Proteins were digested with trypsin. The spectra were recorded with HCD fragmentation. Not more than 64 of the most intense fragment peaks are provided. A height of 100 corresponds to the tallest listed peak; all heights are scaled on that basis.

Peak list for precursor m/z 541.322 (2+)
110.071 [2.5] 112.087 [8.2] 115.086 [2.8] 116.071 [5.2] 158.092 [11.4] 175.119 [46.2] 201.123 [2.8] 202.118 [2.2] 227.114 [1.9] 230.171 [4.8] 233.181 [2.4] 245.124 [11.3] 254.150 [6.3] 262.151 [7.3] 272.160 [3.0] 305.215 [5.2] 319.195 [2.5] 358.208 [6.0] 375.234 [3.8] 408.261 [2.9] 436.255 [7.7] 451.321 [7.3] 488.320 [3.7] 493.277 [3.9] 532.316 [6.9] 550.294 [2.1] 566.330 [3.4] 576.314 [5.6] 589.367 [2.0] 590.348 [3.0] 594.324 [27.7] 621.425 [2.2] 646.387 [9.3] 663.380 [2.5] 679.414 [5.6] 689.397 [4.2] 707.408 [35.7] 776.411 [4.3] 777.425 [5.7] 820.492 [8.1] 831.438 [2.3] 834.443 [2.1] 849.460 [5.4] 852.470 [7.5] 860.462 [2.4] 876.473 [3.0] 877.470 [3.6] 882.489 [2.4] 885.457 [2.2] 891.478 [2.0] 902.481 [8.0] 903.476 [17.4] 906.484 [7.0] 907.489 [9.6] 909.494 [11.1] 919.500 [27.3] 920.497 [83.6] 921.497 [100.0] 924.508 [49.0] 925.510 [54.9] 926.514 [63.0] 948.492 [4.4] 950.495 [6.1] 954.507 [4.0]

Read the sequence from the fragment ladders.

Precursor (2+) at m/z 541.322: neutral mass 1080.629 Da.

The y ions, taken from the C-terminus, build up from water plus a proton (19.018):
y1 175.119: +156.101 = R
y2 262.151: +87.032 = S
y3 375.234: +113.083 = L/I
y4 488.320: +113.086 = L/I
y5 589.367: +101.047 = T
y6 646.387: +57.020 = G
Going from the last y ion to the whole peptide (MH+): 435.25 = M with the terminal +304.21

Take a proton (1.007) as the start and read the b series from the N-terminus:
b1 436.255: +435.248 = M with the terminal +304.21
b2 493.277: +57.022 = G
b3 594.324: +101.047 = T
b4 707.408: +113.084 = L/I
b5 820.492: +113.084 = L/I
Taking water and the last b ion from MH+ leaves 243.13 = a gap that may be R + S (this step gives no order)

Matched peptide: (tmtpro)-MGTLLSR. Calculated mass: 1080.629 Da. Telling L from I takes more than these masses.

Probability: 0.99
Labelled peaks: 175.119 y1, 707.408 b4, 594.324 b3, 158.092 y1-NH3, 245.124 y2-NH3, 646.387 y6, 112.087 imm R-NH3, 820.492 b5, 436.255 b1, 262.151 y2, 532.316 precursor-H2O++, 254.150 GTL-H2O internal, 358.208 y3-NH3, 576.314 b3-H2O, 679.414 a4, 305.215 cleaved tag, 689.397 b4-H2O, 493.277 b2, 375.234 y3, 488.320 y4, 566.330 a3, 272.160 GTL internal, 408.261 a1, 589.367 y5